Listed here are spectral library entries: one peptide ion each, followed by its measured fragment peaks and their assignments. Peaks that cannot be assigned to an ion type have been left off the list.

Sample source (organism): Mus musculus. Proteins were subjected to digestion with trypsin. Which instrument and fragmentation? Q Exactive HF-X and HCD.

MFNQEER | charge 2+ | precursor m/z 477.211
mz: 84.045 h: 157 id: Imm-E-H2O
mz: 87.056 h: 141 id: Imm-N
mz: 104.053 h: 1000 id: Imm-M
mz: 120.081 h: 597 id: Imm-F
mz: 175.119 h: 683 id: y1
mz: 251.123 h: 950 id: a2
mz: 304.162 h: 232 id: y2
mz: 561.261 h: 196 id: y4
mz: 658.276 h: 185 id: y5-NH3
mz: 675.306 h: 757 id: y5
mz: 805.341 h: 56 id: y6-NH3
mz: 822.375 h: 320 id: y6
Estimated confidence: very strong

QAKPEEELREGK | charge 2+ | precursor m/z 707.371
mz: 129.102 h: 938 id: y1-H2O
mz: 172.108 h: 119 id: a2
mz: 182.092 h: 285 id: b2-H2O
mz: 200.103 h: 141 id: b2
mz: 200.140 h: 52 id: int AK
mz: 204.135 h: 24 id: y2
mz: 226.157 h: 26 id: int KP
mz: 310.187 h: 220 id: b3-H2O
mz: 311.174 h: 55 id: b3-NH3
mz: 328.200 h: 53 id: b3
mz: 333.179 h: 25 id: y3
mz: 356.148 h: 15 id: int PEE
mz: 408.224 h: 17 id: b4-NH3
mz: 489.281 h: 27 id: y4
mz: 543.777 h: 110 id: y9^2
mz: 598.821 h: 25 id: y10-H2O^2
mz: 607.823 h: 169 id: y10^2
mz: 698.365 h: 618 id: parent-H2O^2
mz: 698.860 h: 1000 id: parent-NH3^2
mz: 731.408 h: 52 id: y6
mz: 860.448 h: 55 id: y7
mz: 989.503 h: 42 id: y8
mz: 1068.537 h: 37 id: y9-H2O
mz: 1069.523 h: 35 id: y9-NH3
mz: 1086.543 h: 882 id: y9
mz: 1214.638 h: 72 id: y10
Estimated confidence: very strong

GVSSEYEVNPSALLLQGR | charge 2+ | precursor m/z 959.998
mz: 136.076 h: 260 id: Imm-Y
mz: 157.097 h: 85 id: b2
mz: 159.077 h: 81 id: int SA
mz: 175.120 h: 138 id: y1
mz: 226.118 h: 84 id: b3-H2O
mz: 232.141 h: 107 id: y2
mz: 293.113 h: 105 id: int EY
mz: 304.114 h: 55 id: int SSE
mz: 311.171 h: 66 id: int VNP
mz: 313.153 h: 41 id: b4-H2O
mz: 360.200 h: 128 id: y3
mz: 442.192 h: 71 id: b5-H2O
mz: 586.367 h: 199 id: y5
mz: 699.456 h: 89 id: y6
mz: 734.296 h: 58 id: b7-H2O
mz: 752.308 h: 93 id: b7
mz: 851.379 h: 56 id: b8
mz: 857.522 h: 83 id: y8
mz: 954.575 h: 1000 id: y9
mz: 1051.589 h: 49 id: y10-NH3
mz: 1068.617 h: 677 id: y10
mz: 1167.688 h: 330 id: y11
mz: 1296.731 h: 248 id: y12
mz: 1459.792 h: 192 id: y13
mz: 1588.846 h: 34 id: y14
mz: 1675.867 h: 25 id: y15
Estimated confidence: very strong

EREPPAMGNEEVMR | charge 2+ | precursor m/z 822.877
mz: 175.119 h: 657 id: y1
mz: 269.124 h: 215 id: b2-NH3
mz: 286.151 h: 233 id: b2
mz: 289.133 h: 113 id: y2-NH3
mz: 387.197 h: 174 id: a3
mz: 397.183 h: 65 id: b3-H2O
mz: 405.227 h: 180 id: y3
mz: 415.193 h: 569 id: b3
mz: 534.267 h: 111 id: y4
mz: 556.252 h: 77 id: b10^2
mz: 615.782 h: 382 id: y11^2
mz: 749.852 h: 123 id: y13-NH3^2
mz: 758.354 h: 510 id: y13^2
mz: 813.871 h: 844 id: parent-H2O^2
mz: 814.371 h: 1000 id: parent-NH3^2
mz: 1111.495 h: 91 id: b10
mz: 1133.501 h: 130 id: y10
mz: 1230.557 h: 556 id: y11
mz: 1240.514 h: 143 id: b11
mz: 1359.593 h: 106 id: y12
mz: 1360.601 h: 107 id: y12+i
mz: 1470.637 h: 86 id: b13
Estimated confidence: very strong

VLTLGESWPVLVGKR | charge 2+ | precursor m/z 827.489
mz: 175.119 h: 564 id: y1
mz: 185.165 h: 410 id: a2
mz: 213.160 h: 455 id: b2
mz: 296.197 h: 388 id: b3-H2O
mz: 314.208 h: 468 id: b3
mz: 360.235 h: 207 id: y3
mz: 409.280 h: 113 id: b4-H2O
mz: 459.305 h: 89 id: y4
mz: 572.389 h: 109 id: y5
mz: 614.346 h: 72 id: y11^2
mz: 768.510 h: 1000 id: y7
mz: 954.595 h: 273 id: y8
mz: 1041.625 h: 393 id: y9
mz: 1170.668 h: 156 id: y10
mz: 1227.684 h: 659 id: y11
mz: 1340.771 h: 154 id: y12
mz: 1441.817 h: 187 id: y13
Estimated confidence: very strong